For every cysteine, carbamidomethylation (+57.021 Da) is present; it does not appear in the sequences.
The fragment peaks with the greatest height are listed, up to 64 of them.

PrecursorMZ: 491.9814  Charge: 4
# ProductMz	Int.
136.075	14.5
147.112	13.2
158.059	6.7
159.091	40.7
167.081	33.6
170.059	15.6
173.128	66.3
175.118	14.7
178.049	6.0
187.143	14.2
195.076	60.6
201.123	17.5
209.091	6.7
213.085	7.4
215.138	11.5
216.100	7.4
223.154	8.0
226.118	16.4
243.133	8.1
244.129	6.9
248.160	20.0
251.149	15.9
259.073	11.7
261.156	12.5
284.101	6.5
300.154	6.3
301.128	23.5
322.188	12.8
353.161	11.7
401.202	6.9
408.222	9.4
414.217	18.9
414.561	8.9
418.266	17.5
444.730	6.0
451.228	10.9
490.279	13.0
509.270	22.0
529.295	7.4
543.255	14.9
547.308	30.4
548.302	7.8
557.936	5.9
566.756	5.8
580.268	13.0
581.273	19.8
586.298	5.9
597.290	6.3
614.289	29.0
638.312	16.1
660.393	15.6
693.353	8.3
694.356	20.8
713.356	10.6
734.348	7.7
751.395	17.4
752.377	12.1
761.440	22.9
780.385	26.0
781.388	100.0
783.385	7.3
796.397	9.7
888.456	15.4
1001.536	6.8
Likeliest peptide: EM(ox)WEDEKIHLETFNK, 99%
Modified residues: oxidation on M2; Calculated mass: 1963.8986 Da; Precursor error: -1.1 ppm; Explained intensity: 18%; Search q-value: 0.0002; Source protein: 5-demethoxyubiquinone hydroxylase, mitochondrial (MEDL_43055, A0A8S3T9P7); Protein's organism: Mytilus edulis; Measured neutral mass: 1963.896 Da; Order taken from the database: E1-K7
Assigned peaks: {"147.112": "y1+", "159.091": "imm(W)", "213.085": "b2-CH4SO+", "244.129": "y2-NH3+", "259.073": "b2-H2O+", "261.156": "y2+", "408.222": "y3+", "444.730": "y7++", "509.270": "y4+", "638.312": "y5+", "751.395": "y6+", "888.456": "y7+", "1001.536": "y8+"}
Likely co-fragmented peptide: SLSLEEFR (2+), giving y1+ 175.118, b2+ 201.123, y2+ 322.188, y3+ 451.228, y4+ 580.268, y5+ 693.353, y6+ 780.385

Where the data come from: This sample is of Mytilus edulis origin. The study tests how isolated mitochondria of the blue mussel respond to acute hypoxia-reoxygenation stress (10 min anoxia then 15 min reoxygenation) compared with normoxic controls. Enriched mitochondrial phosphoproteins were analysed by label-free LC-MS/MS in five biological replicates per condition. Recorded for this sample: material: digestive gland mitochondria; extract: phosphoprotein enrichment; treatment: hypoxia-reoxygenation (10 min anoxia, 15 min reoxygenation). Cleaved with trypsin. Acquisition was done on Q Exactive.